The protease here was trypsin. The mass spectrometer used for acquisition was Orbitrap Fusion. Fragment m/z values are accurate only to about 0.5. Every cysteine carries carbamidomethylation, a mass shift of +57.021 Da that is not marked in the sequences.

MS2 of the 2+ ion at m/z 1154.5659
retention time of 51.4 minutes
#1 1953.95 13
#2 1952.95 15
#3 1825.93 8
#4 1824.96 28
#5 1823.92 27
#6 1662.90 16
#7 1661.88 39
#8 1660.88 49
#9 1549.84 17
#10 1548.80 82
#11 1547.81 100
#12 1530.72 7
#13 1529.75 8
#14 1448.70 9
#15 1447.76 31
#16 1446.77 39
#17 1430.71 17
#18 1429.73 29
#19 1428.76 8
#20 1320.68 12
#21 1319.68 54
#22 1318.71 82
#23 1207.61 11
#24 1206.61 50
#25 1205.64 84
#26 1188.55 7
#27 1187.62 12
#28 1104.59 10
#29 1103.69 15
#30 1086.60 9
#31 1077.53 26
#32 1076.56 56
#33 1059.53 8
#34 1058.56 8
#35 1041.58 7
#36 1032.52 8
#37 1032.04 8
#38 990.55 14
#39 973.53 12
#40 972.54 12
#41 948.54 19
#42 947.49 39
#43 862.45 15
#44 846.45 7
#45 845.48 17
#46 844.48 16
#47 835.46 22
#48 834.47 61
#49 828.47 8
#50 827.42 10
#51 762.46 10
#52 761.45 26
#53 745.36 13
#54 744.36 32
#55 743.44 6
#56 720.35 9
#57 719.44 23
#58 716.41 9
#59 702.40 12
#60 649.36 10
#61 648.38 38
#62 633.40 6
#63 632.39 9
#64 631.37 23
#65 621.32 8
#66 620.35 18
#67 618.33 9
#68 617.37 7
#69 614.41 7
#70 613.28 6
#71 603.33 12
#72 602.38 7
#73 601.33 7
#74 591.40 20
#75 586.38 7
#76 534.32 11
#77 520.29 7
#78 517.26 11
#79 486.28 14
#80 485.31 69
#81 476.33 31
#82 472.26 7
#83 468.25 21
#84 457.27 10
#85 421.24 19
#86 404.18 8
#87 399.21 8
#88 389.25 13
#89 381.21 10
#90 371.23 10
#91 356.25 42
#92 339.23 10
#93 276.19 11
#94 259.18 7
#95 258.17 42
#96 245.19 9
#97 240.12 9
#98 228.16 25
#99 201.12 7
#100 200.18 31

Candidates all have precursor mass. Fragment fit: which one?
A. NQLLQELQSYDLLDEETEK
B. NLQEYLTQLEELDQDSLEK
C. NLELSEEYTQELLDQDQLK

Final answer: B, NLQEYLTQLEELDQDSLEK.

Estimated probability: 0.99
Annotated peaks: y13 1547.81, y10 1205.64, y11 1318.71, y13 isotope 1548.80, b4 485.31, y7 834.47, y9 1076.56, y11 isotope 1319.68, y10 isotope 1206.61, y14 1660.88, y2-H2O 258.17, b3 356.25, y8 947.49, y14 isotope 1661.88, y12 1446.77, b5 648.38, b6-NH3 744.36, a2 200.18, y4 476.33, y12 isotope 1447.76, y12-NH3 1429.73, y15 isotope 1824.96, y15 1823.92, y9 isotope 1077.53, b6 761.45, b2 228.16, y6 719.44, b5-NH3 631.37, y7 isotope 835.46, b4-NH3 468.25, y5 591.40, y8 isotope 948.54, a5 620.35, b7-NH3 845.48, y12-NH3 isotope 1430.71, b7-H2O 844.48, b7 862.45, b9 1103.69, y16 1952.95, b4 isotope 486.28, b8 990.55, b6-NH3 isotope 745.36, y16 isotope 1953.95, y3 389.25, y10-H2O 1187.62, y10 2+ 603.33, y6-NH3 702.40, b8-H2O 972.54, y2 276.19, b3-NH3 339.23, b9 isotope 1104.59, a4 457.27, b5 isotope 649.36, y3-H2O 371.23, b6 isotope 762.46, b5-NH3 isotope 632.39, b9-NH3 1086.60, y6 isotope 720.35, y12-H2O 1428.76, y9-H2O 1058.56, y13-H2O 1529.75, y17-H2O 2+ 1032.04, b7-NH3 isotope 846.45, b6-H2O 743.44